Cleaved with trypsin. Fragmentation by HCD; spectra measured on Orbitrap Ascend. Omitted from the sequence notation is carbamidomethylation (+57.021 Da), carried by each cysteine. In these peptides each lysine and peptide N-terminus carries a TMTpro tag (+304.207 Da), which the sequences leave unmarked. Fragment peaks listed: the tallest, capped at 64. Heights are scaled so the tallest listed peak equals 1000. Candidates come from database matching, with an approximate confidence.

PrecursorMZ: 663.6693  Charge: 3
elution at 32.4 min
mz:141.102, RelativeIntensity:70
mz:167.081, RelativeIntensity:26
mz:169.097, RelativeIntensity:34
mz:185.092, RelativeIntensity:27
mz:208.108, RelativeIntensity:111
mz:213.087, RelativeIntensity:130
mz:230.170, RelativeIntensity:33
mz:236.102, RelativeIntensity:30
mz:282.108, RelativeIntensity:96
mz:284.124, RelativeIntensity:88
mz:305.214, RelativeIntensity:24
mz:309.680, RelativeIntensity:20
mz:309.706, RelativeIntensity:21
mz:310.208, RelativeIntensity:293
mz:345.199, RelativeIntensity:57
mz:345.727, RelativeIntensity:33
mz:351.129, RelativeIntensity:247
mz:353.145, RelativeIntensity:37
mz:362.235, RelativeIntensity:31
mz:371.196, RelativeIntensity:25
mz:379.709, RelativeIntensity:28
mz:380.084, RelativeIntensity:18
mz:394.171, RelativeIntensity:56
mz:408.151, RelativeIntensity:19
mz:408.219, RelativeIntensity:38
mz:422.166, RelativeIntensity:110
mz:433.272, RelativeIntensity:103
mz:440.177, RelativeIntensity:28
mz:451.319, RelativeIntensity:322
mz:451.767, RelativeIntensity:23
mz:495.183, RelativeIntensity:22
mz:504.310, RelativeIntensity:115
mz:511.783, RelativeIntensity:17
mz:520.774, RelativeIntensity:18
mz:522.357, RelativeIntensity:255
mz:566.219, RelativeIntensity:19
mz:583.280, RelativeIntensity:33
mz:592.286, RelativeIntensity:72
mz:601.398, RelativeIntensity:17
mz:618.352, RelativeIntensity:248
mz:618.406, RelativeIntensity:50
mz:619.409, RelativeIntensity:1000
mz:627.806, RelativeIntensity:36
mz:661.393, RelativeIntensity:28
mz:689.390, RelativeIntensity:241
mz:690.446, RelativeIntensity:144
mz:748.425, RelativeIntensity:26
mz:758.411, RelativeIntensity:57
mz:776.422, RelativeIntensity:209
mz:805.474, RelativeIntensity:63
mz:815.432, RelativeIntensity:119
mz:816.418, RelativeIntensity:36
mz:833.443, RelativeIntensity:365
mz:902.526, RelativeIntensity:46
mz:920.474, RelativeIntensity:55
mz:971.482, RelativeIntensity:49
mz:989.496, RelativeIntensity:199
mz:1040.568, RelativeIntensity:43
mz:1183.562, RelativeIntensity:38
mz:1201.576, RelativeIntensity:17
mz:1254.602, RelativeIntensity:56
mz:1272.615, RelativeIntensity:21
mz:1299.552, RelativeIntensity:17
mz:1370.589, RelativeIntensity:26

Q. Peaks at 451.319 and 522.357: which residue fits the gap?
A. The step is 71.038; alanine (A) has residue mass 71.037 and matches it.

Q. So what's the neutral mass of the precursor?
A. Neutral mass = 3 × (m/z − 1.00728) = 1987.986 Da.

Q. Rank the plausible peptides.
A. GAANASGSS[Phospho]PDAPAK [99%]

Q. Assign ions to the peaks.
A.
y1 451.32
y2 522.36
y3 619.41
y3^2 310.21
y4 690.45
y4^2 345.73
y5 805.47
y6 902.53
y6^2 451.77
b1 362.24
b2 433.27
b3 504.31
b4 618.35
b5 689.39
b6 776.42
b7 833.44
b8 920.47
b11 1299.55
b12 1370.59
y3-18 601.40
b6-18 758.41
b7-18 815.43
b7-17 816.42
b9-98 989.50
b11-98 1201.58
b12-98 1272.62
a5 661.39
a6 748.43
int(AP-28) 141.10
int(AP) 169.10
int(PD-28) 185.09
int(PD) 213.09
int(PDA) 284.12
int(S[Phospho]PD) 380.08
tag ion 305.21

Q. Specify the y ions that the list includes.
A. y1, y2, y3, y4, y5 and y6.